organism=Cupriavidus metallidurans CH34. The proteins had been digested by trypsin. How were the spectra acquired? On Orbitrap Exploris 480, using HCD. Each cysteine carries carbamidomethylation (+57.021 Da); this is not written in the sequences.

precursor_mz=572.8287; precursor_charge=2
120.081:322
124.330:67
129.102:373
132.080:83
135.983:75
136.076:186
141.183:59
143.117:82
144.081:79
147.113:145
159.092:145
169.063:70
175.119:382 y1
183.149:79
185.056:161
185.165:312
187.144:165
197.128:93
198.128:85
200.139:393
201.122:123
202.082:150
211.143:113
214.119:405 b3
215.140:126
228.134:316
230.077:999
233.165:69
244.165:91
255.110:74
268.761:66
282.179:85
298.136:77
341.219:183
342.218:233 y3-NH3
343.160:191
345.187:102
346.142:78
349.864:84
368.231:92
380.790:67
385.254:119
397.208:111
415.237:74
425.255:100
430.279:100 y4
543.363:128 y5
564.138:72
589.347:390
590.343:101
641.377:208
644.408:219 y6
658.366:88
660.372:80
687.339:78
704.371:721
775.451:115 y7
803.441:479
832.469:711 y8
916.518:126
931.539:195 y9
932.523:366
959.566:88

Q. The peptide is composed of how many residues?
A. It has 12 residues.

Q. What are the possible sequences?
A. GGVVGMTLAIAR, confident

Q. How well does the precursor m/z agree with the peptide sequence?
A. We calculate m/z 572.8290, so the error is -0.5 ppm.

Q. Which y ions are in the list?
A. y1, y4, y5, y6, y7, y8 and y9.